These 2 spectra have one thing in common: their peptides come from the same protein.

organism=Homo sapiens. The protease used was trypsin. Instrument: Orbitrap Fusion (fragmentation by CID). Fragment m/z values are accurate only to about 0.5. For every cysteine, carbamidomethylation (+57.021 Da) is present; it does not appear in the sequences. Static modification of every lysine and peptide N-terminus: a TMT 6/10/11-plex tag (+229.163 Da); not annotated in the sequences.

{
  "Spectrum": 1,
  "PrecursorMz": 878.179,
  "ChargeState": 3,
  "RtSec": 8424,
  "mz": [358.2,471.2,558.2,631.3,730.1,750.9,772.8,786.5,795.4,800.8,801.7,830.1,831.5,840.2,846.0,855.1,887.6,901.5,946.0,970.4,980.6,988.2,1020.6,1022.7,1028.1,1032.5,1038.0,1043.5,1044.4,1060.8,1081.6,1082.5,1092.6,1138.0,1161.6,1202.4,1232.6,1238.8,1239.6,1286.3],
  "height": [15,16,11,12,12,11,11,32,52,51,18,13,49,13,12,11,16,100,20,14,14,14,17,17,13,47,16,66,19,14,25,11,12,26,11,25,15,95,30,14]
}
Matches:
#1 QISVEMDVTKPDLSAALK (confidence 99%)
Peak annotations: 358.2 is b1+; 471.2 is b2+; 558.2 is b3+; 631.3 is y4+; 786.5 is b5+; 795.4 is b10++; 800.8 is y11++; 831.5 is y6+; 901.5 is b12++; 1028.1 is b15-H2O++; 1032.5 is b7+; 1038.0 is y15++; 1043.5 is y8+; 1044.4 is y8+ 13C; 1081.6 is y16++; 1138.0 is y17++; 1232.6 is b9+

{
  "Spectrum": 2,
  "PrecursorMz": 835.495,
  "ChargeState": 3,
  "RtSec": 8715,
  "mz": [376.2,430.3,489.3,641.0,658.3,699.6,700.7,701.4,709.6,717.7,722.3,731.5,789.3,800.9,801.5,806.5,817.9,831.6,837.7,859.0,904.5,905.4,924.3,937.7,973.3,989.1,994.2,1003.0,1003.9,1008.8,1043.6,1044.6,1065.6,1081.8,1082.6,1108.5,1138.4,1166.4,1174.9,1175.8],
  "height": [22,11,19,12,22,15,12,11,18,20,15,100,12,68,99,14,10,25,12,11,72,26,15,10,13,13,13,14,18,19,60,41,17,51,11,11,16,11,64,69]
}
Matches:
#1 ISVEMDVTKPDLSAALK (confidence 99%)
Peak annotations: 376.2 is y1+; 430.3 is b2+; 489.3 is y2+; 658.3 is b4+; 701.4 is y9++ or y5-NH3+; 731.5 is b9++; 789.3 is b5+; 800.9 is y11++; 831.6 is y6+; 837.7 is b11++; 904.5 is b6+; 905.4 is b6+ 13C; 924.3 is y13++; 937.7 is b13++; 973.3 is b14++; 989.1 is y14++; 1008.8 is b15++; 1043.6 is y8+; 1044.6 is y8+ 13C; 1081.8 is y16++

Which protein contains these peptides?
Neurofilament light polypeptide (NEFL, P07196).

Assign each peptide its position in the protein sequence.
QISVEMDVTKPDLSAALK (242-259), ISVEMDVTKPDLSAALK (243-259).

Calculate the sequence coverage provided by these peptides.
The peptides include 18 of the 543 residues of the protein (3%).